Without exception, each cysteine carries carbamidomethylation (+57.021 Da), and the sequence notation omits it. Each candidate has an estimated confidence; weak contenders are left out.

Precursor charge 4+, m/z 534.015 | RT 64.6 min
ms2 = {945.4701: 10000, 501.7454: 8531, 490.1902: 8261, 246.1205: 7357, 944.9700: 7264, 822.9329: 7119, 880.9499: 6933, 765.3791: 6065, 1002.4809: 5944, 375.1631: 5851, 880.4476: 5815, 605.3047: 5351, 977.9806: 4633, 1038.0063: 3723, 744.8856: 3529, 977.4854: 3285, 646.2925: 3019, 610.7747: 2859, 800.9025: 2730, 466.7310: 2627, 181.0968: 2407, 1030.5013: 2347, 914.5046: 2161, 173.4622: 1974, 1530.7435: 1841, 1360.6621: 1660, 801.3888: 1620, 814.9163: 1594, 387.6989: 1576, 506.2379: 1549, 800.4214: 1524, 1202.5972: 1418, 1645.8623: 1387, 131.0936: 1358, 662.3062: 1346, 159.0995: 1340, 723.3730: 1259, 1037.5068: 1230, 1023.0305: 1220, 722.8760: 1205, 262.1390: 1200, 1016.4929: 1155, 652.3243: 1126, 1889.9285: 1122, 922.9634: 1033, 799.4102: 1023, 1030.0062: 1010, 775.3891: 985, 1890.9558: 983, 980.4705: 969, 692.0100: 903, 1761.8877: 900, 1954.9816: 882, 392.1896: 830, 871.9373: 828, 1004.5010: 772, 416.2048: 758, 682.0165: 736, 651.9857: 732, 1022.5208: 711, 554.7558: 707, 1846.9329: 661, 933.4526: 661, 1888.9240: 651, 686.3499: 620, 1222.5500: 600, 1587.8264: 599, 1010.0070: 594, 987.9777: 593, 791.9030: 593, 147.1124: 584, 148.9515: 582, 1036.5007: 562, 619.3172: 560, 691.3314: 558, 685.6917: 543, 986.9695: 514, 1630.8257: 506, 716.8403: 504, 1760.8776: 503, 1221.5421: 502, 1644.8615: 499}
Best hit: YNPNVLPVQCTGKRDEDK
P(correct): 99%
PTMs: only the fixed ones
Molecular formula: C90H145N27O31S
Monoisotopic mass: 2132.0321 Da
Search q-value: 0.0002
Organism: Mus musculus
Residues whose order the peaks leave open: N2-P3, L6-V8, Q9-C10
Assignments:
m/z 147.1124: y1+
m/z 262.1390: y2+
m/z 662.3062: y5+
m/z 131.0936: z1+
m/z 246.1205: z2+
m/z 375.1631: z3+
m/z 490.1902: z4+
m/z 646.2925: z5+
m/z 387.6989: z6++
m/z 416.2048: z7++
m/z 466.7310: z8++
m/z 610.7747: z10++
m/z 765.3791: z13++
m/z 814.9163: z14++
m/z 871.9373: z15++
m/z 977.4854: z17++
m/z 651.9857: z17+++
m/z 181.0968: c1+
m/z 392.1896: c3+
m/z 506.2379: c4+
m/z 605.3047: c5+
m/z 914.5046: c8+
m/z 1202.5972: c10+
m/z 1360.6621: c12+
m/z 744.8856: c13++
m/z 1644.8615: c14+
m/z 822.9329: c14++
m/z 880.4476: c15++
m/z 1888.9240: c16+
m/z 944.9700: c16++
m/z 1002.4809: c17++
m/z 775.3891: z6+H+
m/z 652.3243: z17+++ isotope
m/z 880.9499: c15++ isotope
m/z 945.4701: c16++ isotope
m/z 977.9806: z17++ isotope
m/z 1889.9285: c16+ isotope

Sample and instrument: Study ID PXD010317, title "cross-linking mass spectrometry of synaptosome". The sample originates from Mus musculus. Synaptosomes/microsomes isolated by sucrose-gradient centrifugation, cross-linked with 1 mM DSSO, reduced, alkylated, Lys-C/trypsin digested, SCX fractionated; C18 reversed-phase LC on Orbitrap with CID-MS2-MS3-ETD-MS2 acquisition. Conditions of this sample: run type: fraction series; strain: C57BL/6; material: hippocampus; extract: synaptosome fraction; treatment: DSSO cross-linking; fraction: SCX fraction 18. The proteins underwent trypsin digestion. Spectra were acquired by ETD fragmentation; the instrument was LTQ Orbitrap Elite.